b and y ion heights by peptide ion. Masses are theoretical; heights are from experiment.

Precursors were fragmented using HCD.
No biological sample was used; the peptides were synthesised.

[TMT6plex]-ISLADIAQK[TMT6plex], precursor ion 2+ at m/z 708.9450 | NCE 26
343.2543 78 b1
376.2757 42 y1
430.2863 18 b2
504.3343 19 y2
543.3704 32 b3
575.3714 35 y3
614.4075 22 b4
688.4555 77 y4
729.4344 100 b5
803.4824 26 y5
842.5185 36 b6
874.5195 37 y6
913.5556 19 b7
987.6036 15 y7
1041.6141 17 b8
1074.6356 74 y8

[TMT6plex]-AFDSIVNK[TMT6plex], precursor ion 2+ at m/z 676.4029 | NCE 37
301.2073 85 b1
376.2757 55 y1
448.2757 25 b2
490.3187 60 y2
563.3027 100 b3
589.3871 44 y3
650.3347 43 b4
702.4711 10 y4
763.4188 34 b5
789.5032 38 y5
862.4872 21 b6
904.5301 11 y6
976.5301 9 b7
1051.5985 12 y7

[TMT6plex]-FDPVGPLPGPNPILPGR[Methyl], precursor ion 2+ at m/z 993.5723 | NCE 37
189.1346 8 y1
343.2088 14 y3
377.2386 13 b1
439.2664 2 y8++
456.2929 6 y4
492.2656 100 b2
516.3035 4 y10++
589.3184 8 b3
666.4297 10 y6
688.3867 13 b4
745.4082 15 b5
747.9432 2 y15++
842.4610 4 b6
877.5254 4 y8
934.5469 5 y9
955.5450 27 b7
1031.5996 31 y10
1109.6193 5 b9
1144.6837 2 y11
1241.7365 12 y12
1298.7579 19 y13
1320.7150 6 b11
1397.8263 4 y14
1494.8792 62 y15
1530.8518 2 b13
1609.9060 4 y16
1643.9358 2 b14

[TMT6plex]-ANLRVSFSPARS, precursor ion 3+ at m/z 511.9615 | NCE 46
106.0499 6 y1
215.6241 4 y4++
262.1510 5 y2
301.2073 30 b1
342.7213 19 b4++
392.2556 4 b5++
415.2502 100 b2
430.2408 32 y4
435.7716 22 b6++
509.3058 20 b7++
517.2729 17 y5
528.3343 32 b3
552.8218 35 b8++
636.8668 6 b10++
664.3413 49 y6
751.3734 38 y7
850.4418 31 y8

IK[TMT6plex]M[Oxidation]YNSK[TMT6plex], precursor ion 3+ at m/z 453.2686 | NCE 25
236.1783 5 b2++
309.6960 72 b3++
376.2757 44 y1
391.2276 6 b4++
444.2284 14 y5++
463.3078 100 y2
471.3492 94 b2
577.3507 96 y3
618.3846 34 b3
622.8573 16 y6++
740.4140 29 y4
781.4479 5 b4

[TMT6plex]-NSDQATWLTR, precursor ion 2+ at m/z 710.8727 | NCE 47
175.1190 86 y1
276.1666 16 y2
344.2131 32 b1
389.2507 10 y3
431.2452 12 b2
546.2721 100 b3
575.3300 11 y4
674.3307 54 b4
676.3777 6 y5
745.3678 38 b5
747.4148 5 y6
846.4155 20 b6
875.4734 17 y7